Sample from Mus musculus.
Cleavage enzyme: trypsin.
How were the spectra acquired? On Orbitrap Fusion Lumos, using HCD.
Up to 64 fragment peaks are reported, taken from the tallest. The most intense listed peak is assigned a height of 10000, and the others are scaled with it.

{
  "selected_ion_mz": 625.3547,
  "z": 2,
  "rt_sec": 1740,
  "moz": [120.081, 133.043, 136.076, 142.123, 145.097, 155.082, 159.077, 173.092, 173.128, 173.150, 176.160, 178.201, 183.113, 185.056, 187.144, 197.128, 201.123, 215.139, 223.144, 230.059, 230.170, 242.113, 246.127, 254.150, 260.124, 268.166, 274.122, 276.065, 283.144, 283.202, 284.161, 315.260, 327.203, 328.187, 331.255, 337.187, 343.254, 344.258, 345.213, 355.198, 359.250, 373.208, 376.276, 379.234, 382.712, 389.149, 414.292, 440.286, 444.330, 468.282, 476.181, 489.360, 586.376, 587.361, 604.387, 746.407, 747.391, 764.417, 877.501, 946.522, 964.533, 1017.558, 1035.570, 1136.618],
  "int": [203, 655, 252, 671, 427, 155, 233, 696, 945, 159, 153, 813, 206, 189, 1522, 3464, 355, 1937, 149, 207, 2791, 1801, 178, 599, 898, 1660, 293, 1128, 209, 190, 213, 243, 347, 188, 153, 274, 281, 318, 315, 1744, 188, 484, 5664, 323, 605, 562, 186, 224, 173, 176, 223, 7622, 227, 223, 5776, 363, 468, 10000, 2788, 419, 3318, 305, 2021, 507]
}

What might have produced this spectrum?
ITASLC[Carbamidomethyl]DLK[TMT6plex]
Est. probability: 0.99

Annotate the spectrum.
y1 (376.276), y2 (489.360), y3 (604.387), y4 (764.417), y4++ (382.712), y5 (877.501), y6 (964.533), y7 (1035.570), y8 (1136.618), b2 (215.139), b4 (373.208), y1-NH3 (359.250), y3-H2O (586.376), y3-NH3 (587.361), y4-H2O (746.407), y4-NH3 (747.391), y6-H2O (946.522), y7-H2O (1017.558), b2-H2O (197.128), b3-H2O (268.166), b4-H2O (355.198), b5-H2O (468.282), a2 (187.144), a4 (345.213), int(TA-CO) (145.097), int(TA-H2O) (155.082), int(AS) (159.077), int(TA) (173.092), int(SL-CO) (173.128), int(SL-H2O) (183.113), int(SL) (201.123), int(TAS-H2O) (242.113), int(LC[Carbamidomethyl]-CO) (246.127), int(TAS) (260.124), int(LC[Carbamidomethyl]) (274.122), int(C[Carbamidomethyl]D) (276.065), int(LC[Carbamidomethyl]D) (389.149), int(SLC[Carbamidomethyl]D) (476.181), immonium C(cam) (133.043), intact tag (230.170)